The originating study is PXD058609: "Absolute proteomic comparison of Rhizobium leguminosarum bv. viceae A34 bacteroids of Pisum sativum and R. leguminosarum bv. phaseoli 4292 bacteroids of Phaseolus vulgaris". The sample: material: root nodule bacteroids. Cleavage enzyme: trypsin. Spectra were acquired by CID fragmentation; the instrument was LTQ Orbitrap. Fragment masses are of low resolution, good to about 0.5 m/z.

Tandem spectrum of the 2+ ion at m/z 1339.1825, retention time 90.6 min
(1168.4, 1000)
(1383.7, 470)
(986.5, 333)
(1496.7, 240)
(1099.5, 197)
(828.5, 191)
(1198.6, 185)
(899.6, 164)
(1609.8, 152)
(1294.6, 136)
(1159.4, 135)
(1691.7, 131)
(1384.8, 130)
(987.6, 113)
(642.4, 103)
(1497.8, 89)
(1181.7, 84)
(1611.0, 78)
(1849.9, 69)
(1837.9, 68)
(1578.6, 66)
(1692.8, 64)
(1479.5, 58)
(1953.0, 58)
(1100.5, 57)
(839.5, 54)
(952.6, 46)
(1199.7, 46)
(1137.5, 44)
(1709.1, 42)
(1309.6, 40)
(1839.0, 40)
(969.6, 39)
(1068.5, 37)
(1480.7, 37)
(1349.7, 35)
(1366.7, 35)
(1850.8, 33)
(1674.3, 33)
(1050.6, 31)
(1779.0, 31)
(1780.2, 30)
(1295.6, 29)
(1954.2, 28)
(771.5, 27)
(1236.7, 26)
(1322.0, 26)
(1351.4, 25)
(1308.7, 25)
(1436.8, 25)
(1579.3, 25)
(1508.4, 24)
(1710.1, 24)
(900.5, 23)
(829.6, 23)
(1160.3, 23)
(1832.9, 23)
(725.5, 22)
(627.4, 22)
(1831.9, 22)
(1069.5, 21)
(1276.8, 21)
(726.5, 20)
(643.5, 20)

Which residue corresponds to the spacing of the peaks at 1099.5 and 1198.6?
They sit 99.1 apart, and that matches valine (V) (residue mass 99.1).

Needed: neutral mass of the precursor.
2676.350 Da, from (m/z − 1.00728) × 2.

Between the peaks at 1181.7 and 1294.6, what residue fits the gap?
The step is 112.9; leucine or isoleucine (L/I) has residue mass 113.1 and matches it.

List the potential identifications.
  AGVDPGEVDEVILGQVLSAGEGQNPAR, probability 99%

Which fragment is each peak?
y(6): 642.4
y(7): 771.5
y(8): 828.5
y(9): 899.6
y(10): 986.5
y(11): 1099.5
y(12): 1198.6
y(14): 1383.7
y(15): 1496.7
y(16): 1609.8
y(17): 1709.1
y(18): 1837.9
y(19): 1953.0
y(23)²⁺: 1168.4
b(11): 1068.5
b(12): 1181.7
b(13): 1294.6
b(14): 1351.4
b(16): 1578.6
b(17): 1691.7
b(18): 1779.0
b(19): 1849.9
y(13)-H2O: 1308.7
y(13)-NH3: 1309.6
y(14)-NH3: 1366.7
y(23)-H2O²⁺: 1159.4
b(11)-H2O: 1050.6
b(13)-H2O: 1276.8
b(19)-H2O: 1831.9
y(6) 13C: 643.5
y(8) 13C: 829.6
y(9) 13C: 900.5
y(10) 13C: 987.6
b(11) 13C: 1069.5
y(11) 13C: 1100.5
y(12) 13C: 1199.7
b(13) 13C: 1295.6
y(14) 13C: 1384.8
y(15) 13C: 1497.8
y(16) 13C: 1611.0
b(17) 13C: 1692.8
y(17) 13C: 1710.1
b(18) 13C: 1780.2
y(18) 13C: 1839.0
b(19) 13C: 1850.8

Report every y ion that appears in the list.
y6, y7, y8, y9, y10, y11, y12, y14, y15, y16, y17, y18, y19 and y23.

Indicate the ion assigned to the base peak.
m/z 1168.4 is labelled y(23)²⁺, which refers to the last 23 residues (PGEVDEVILGQVLSAGEGQNPAR), charge 2+.

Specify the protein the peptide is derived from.
Beta-ketothiolase (GR204_19850, A0A6P0B931, Rhizobium leguminosarum), residues 43 to 69.